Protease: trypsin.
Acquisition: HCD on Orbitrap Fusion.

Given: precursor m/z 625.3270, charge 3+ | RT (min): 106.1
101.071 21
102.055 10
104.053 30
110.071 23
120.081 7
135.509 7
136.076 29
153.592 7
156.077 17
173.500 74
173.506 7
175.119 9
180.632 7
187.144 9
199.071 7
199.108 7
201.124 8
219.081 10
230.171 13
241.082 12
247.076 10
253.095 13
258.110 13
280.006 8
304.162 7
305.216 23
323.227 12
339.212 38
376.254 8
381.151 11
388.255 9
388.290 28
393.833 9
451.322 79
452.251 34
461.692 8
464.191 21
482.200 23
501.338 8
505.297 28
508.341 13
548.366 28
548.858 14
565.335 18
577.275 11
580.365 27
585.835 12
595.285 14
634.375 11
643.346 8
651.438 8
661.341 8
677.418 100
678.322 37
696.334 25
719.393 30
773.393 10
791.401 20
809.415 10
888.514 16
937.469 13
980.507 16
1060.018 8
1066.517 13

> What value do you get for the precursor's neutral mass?
By the relation M = (m/z − 1.00728) × 3, M is 1872.959 Da.

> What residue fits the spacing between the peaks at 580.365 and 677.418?
A difference of 97.053 is observed; it matches proline (P), residue mass 97.053.

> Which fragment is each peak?
y1 451.32, y2 580.37, y3 677.42, y3^2 339.21, b2 253.10, b3 381.15, b4 482.20, b5 595.29, b6 696.33, b7 809.42, b8 937.47, b9 1066.52, b4-H2O 464.19, b5-H2O 577.28, b6-H2O 678.32, b7-H2O 791.40, internal QE 258.11, immonium Q 101.07, immonium E 102.06, immonium M 104.05, immonium H 110.07, whole tag 305.22

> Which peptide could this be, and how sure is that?
1. DHQTITIQEMPEK(+304.21)	0.99

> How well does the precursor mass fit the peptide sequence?
Compared with the calculated m/z (625.3265), the error amounts to +0.8 ppm.

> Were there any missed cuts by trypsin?
It has none.